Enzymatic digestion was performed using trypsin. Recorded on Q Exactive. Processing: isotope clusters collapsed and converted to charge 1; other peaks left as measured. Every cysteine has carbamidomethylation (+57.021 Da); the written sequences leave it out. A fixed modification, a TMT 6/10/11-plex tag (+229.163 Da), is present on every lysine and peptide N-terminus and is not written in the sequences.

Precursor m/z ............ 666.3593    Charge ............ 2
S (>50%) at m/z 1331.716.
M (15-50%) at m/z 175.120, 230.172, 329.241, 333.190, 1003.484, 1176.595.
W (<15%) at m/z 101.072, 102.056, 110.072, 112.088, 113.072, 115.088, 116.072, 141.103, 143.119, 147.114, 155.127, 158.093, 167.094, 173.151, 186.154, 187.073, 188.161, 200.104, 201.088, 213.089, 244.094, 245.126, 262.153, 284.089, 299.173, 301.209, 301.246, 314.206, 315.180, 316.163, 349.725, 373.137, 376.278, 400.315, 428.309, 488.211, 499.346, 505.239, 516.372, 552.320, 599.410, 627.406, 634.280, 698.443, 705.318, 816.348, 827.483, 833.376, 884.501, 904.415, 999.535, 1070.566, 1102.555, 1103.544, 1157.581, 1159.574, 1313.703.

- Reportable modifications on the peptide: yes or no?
  No.

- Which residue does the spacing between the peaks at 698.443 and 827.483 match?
  With a residue mass of 129.043, glutamate (E) matches the gap of 129.040.

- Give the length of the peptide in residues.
  11 residues long.

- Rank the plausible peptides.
  VVAQAEGDASR, 99%

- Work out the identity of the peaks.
  101.072 imm Q; 102.056 imm E; 112.088 imm R-NH3; 158.093 y1-NH3; 175.120 y1; 187.073 internal EG; 200.104 internal AQ; 201.088 internal AE; 230.172 intact tag; 244.094 internal GDA; 245.126 y2-NH3; 262.153 y2; 299.173 internal VAQ; 301.246 a1; 315.180 y3-H2O; 316.163 y3-NH3; 329.241 b1; 333.190 y3; 373.137 internal AEGD; 400.315 a2; 428.309 b2; 488.211 y5-NH3; 499.346 b3; 505.239 y5; 599.410 a4; 627.406 b4; 634.280 y6; 698.443 b5; 705.318 y7; 816.348 y8-NH3; 827.483 b6; 833.376 y8; 884.501 b7; 904.415 y9; 999.535 b8; 1003.484 y10; 1070.566 b9; 1331.716 precursor

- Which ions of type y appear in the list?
  y1, y2, y3, y5, y6, y7, y8, y9 and y10.

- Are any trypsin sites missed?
  Zero.